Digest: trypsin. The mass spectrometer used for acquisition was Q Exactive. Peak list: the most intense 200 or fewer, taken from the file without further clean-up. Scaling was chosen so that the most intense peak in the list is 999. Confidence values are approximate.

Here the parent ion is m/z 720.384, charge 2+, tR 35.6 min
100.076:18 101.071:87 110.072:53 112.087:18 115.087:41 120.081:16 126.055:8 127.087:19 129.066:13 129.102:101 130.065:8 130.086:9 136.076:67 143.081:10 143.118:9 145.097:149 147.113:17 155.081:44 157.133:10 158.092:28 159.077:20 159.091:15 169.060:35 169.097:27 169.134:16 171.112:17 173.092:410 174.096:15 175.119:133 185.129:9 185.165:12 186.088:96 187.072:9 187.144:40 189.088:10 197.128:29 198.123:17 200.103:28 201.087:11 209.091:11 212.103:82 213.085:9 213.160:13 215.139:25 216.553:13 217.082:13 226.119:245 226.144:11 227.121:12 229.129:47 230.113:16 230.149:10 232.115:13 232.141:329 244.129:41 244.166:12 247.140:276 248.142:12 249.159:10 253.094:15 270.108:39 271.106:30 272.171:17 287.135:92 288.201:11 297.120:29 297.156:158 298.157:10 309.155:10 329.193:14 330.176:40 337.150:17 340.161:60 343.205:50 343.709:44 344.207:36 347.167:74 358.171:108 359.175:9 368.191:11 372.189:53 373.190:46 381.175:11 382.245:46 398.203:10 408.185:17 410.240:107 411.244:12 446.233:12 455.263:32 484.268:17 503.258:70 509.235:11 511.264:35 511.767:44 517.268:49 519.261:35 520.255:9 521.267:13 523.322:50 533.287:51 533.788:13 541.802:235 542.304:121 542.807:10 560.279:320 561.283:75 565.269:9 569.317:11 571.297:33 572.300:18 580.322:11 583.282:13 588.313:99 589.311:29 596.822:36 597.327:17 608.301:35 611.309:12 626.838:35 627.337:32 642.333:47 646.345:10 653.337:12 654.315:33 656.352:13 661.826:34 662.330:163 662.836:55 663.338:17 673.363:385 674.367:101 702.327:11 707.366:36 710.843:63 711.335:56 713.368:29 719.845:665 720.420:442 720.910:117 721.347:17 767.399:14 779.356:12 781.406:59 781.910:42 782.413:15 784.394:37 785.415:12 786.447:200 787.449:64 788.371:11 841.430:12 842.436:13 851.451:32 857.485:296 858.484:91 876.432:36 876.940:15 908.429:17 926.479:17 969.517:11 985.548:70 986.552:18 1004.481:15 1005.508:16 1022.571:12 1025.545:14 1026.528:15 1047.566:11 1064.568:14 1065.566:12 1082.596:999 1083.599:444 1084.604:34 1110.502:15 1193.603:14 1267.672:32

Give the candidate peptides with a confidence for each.
ATGQPQAIIGGVDGR
Confidence in the match: 99%
Competing matches: -

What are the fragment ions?
y11+ at 1082.596; y11+ isotope at 1083.599; b2+ at 173.092; y7+ at 673.363; y2+ at 232.141; y6+ at 560.279; y9+ at 857.485; internal-QP at 226.119; y11++ at 541.802; y8+ at 786.447; internal-PQA at 297.156; a2+ at 145.097; y1+ at 175.119; y11++ isotope at 542.304; b4+ at 358.171; internal-PQAI at 410.240; y7+ isotope at 674.367; internal-GQ at 186.088; internal-TGQ at 287.135; y9+ isotope at 858.484; imm(Q) at 101.071; b3-H2O+ at 212.103; y6+ isotope at 561.283; y3+ at 347.167; y5+ at 503.258; y10+ at 985.548; y8+ isotope at 787.449; b4-H2O+ at 340.161; y11-NH3++ at 533.287; internal-PQAII at 523.322; b2-H2O+ at 155.081; a4+ at 330.176; y12-H2O++ at 596.822; y11+ 2nd isotope at 1084.604; b7+ at 654.315; y13+ at 1267.672; y1-NH3+ at 158.092; internal-QA at 200.103; internal-TG at 159.077; y10+ isotope at 986.552; imm(R-NH3) at 112.087; internal-QP-CO at 198.123; internal-IG at 171.112; y10-H2O++ at 484.268; y12-H2O++ isotope at 597.327; b3+ at 230.113; b2+ isotope at 174.096; b8+ at 767.399; y11-NH3++ isotope at 533.788; b6+ at 583.282; internal-QP isotope at 227.121; y4+ at 446.233; internal-PQAI isotope at 411.244; internal-PQA isotope at 298.157; internal-AI-CO at 157.133; y11++ 2nd isotope at 542.807; internal-AI at 185.129; b4+ isotope at 359.175; b6-H2O+ at 565.269; internal-IG-CO at 143.118

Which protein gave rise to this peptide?
Amidohydrolase-related domain-containing protein (FRAAL5340, Q0REX9), residues 88 to 102.

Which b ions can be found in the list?
b2, b3, b4, b6, b7 and b8.